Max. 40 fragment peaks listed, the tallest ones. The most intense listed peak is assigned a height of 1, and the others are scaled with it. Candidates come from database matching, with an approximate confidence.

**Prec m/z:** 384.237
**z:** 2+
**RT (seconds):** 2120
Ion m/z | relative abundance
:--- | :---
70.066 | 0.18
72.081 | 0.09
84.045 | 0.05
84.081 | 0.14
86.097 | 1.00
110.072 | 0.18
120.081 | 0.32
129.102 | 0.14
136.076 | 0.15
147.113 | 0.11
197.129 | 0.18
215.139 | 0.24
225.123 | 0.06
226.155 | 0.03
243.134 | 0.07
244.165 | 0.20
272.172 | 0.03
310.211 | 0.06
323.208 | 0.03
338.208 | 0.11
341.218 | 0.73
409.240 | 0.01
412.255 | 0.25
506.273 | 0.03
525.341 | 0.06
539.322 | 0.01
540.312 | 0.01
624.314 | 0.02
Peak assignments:
y1 +K	147.113
y2 +P	244.165
y3 +P	341.218
y4 +A	412.255
y5 +I	525.341
b2 +EL	243.134
y1-18	129.102
y2-18	226.155
y3-18	323.208
b2-18	225.123
b3-18	338.208
b4-18	409.240
a2	215.139
immonium P	70.066
immonium E-18	84.045
immonium K-17	84.081
immonium L/I	86.097
Interpretation: ELIAPPK - 0.99
Calculated monoisotopic mass: 766.4589 Da; Explained intensity: 76%; Bond coverage: 5 of 6; Taxon: Mus musculus; Measured neutral mass: 766.459 Da; Order not fixed by the main ion series: E1-L2

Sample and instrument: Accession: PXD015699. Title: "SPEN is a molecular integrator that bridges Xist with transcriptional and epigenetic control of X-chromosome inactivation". The biological material was derived from Mus musculus. Experimental condition: material: nuclear extract; extract: GFP-trap immunoprecipitate. enzyme=trypsin. Acquired on Q Exactive HF-X with HCD.